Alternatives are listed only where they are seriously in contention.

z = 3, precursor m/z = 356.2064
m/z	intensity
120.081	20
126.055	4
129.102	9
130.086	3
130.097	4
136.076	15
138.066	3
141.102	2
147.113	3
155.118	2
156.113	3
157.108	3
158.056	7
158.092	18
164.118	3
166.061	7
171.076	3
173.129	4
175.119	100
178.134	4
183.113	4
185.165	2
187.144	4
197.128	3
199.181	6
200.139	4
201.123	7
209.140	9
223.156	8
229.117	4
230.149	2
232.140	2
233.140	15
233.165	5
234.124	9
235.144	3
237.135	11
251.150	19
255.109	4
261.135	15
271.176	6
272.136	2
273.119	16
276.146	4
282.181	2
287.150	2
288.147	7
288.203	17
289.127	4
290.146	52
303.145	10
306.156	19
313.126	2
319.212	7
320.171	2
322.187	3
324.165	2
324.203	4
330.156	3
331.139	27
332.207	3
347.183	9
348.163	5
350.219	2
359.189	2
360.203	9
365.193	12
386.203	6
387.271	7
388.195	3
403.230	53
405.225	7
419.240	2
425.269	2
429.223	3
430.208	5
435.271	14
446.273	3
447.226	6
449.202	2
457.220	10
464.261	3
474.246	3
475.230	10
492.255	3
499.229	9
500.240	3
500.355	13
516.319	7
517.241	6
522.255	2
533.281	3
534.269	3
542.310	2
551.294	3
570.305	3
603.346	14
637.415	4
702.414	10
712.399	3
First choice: NLHVSLLDR (confident, 99%)
Modifications: none
Calculated monoisotopic mass: 1065.5931 Da
Explained intensity: 50%
Backbone bonds with an ion: 6 of 8
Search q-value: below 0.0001
Protein: Probable helicase with zinc finger domain (HELZ, P42694)
Organism: Homo sapiens
Measured neutral mass: 1065.597 Da
Annotated peaks:
m/z 175.119: y1
m/z 290.146: y2
m/z 403.230: y3
m/z 516.319: y4
m/z 603.346: y5
m/z 702.414: y6
m/z 365.193: b3
m/z 464.261: b4
m/z 551.294: b5
m/z 157.108: y1-18
m/z 158.092: y1-17
m/z 272.136: y2-18
m/z 273.119: y2-17
m/z 386.203: y3-17
m/z 347.183: b3-18
m/z 348.163: b3-17
m/z 533.281: b5-18
m/z 534.269: b5-17
m/z 200.139: a2
m/z 173.129: SL-28 internal
m/z 183.113: SL-18 internal
m/z 201.123: SL internal
m/z 209.140: HV-28 internal
m/z 223.156: LH-28 internal
m/z 229.117: LD internal
m/z 237.135: HV internal
m/z 251.150: LH internal
m/z 306.156: HVS-18 internal
m/z 324.165: HVS internal
m/z 350.219: LHV internal

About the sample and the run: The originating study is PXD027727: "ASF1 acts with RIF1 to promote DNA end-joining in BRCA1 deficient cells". The origin of the sample is Homo sapiens. Recorded for this sample: strain: HEK293T; material: cells; genotype: overexpression of SFB-tagged ASF1A; treatment: bait: SFB-ASF1A; extract: tandem affinity purification. The protease here was trypsin. MS2 spectra: HCD, acquired on Q Exactive HF.